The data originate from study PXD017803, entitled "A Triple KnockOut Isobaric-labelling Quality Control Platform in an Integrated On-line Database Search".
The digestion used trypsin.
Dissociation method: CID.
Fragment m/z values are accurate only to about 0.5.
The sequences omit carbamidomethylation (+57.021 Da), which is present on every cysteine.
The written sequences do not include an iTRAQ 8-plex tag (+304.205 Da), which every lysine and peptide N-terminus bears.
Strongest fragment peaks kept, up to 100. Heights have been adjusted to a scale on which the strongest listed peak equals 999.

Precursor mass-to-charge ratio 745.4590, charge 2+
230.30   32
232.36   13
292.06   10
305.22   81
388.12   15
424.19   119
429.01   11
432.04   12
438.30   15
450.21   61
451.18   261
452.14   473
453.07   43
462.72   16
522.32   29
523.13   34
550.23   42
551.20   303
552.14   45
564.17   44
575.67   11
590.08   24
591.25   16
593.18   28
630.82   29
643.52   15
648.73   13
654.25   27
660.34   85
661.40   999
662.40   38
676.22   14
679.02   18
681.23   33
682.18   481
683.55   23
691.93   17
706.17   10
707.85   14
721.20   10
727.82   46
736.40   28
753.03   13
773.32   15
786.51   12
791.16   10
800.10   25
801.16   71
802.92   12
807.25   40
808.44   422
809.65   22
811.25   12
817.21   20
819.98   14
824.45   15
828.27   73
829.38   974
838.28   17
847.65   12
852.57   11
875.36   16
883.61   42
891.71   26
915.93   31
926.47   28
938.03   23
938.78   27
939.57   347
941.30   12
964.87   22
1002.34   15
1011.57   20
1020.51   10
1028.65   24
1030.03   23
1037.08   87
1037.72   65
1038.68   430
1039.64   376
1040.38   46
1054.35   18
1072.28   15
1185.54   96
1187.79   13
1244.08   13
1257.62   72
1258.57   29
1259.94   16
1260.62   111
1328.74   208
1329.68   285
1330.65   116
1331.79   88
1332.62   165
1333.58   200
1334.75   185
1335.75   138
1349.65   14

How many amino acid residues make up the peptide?
7 residues in total.

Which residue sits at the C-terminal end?
Lysine, symbol K.

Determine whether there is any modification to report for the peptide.
No, nothing to report.

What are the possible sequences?
FVMFPIK (confident)

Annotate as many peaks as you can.
661.40: y3; 829.38: b4; 682.18: b3; 452.14: b1; 1038.68: y6; 808.44: y4; 939.57: y5; 551.20: b2; 451.18: y1; 424.19: a1; 552.14: b2 iso1; 564.17: y2; 453.07: b1 iso1; 662.40: y3 iso1; 926.47: b5; 736.40: prec-H2O++; 654.25: a3

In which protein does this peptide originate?
Ribonucleoside-diphosphate reductase small chain 2 (RNR4, P49723), residues 35 to 41.

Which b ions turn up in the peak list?
b1, b2, b3, b4 and b5.